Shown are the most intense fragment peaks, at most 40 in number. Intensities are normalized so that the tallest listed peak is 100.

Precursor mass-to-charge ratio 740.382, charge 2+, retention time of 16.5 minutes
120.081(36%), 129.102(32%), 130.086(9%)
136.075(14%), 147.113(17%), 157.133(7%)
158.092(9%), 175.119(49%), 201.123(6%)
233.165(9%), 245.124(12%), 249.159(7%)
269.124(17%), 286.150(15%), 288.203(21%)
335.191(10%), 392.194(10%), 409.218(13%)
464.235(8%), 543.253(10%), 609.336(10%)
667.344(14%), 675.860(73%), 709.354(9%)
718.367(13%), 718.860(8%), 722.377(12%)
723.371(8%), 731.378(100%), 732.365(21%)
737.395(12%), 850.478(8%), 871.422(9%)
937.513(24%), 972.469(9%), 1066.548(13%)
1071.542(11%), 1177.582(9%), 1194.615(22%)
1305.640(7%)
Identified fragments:
| m/z | ion |
|---|---|
| 175.119 | y(1) |
| 409.218 | y(3) |
| 609.336 | y(5) |
| 737.395 | y(6) |
| 850.478 | y(7) |
| 937.513 | y(8) |
| 1066.548 | y(9) |
| 1194.615 | y(10) |
| 675.860 | y(11)^2+ |
| 286.150 | b(2) |
| 543.253 | b(4) |
| 871.422 | b(7) |
| 972.469 | b(8) |
| 1071.542 | b(9) |
| 1305.640 | b(11) |
| 158.092 | y(1)-17 |
| 245.124 | y(2)-17 |
| 392.194 | y(3)-17 |
| 1177.582 | y(10)-17 |
| 667.344 | y(11)-17^2+ |
| 269.124 | b(2)-17 |
| 731.378 | p-18^2+ |
| 201.123 | internal SL |
| 120.081 | imm(F) |
Proposed sequence: ERQESLQTVFSR [99%]
Elemental formula: C62H102N20O22; Calculated mass: 1478.7478 Da; Matched intensity: 71%; Bonds covered: 10 of 11; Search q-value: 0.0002; Species: Mus musculus; Neutral mass: 1478.749 Da

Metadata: Sample species: Mus musculus. Sample conditions: material: bone marrow-derived macrophages; genotype: wild type; treatment: LPS plus ATP; dose: LPS 500 ng/mL, ATP 5 mM; extract: anti-ASC immunoprecipitation. Proteolytic enzyme: trypsin. These are HCD spectra acquired on Q Exactive HF.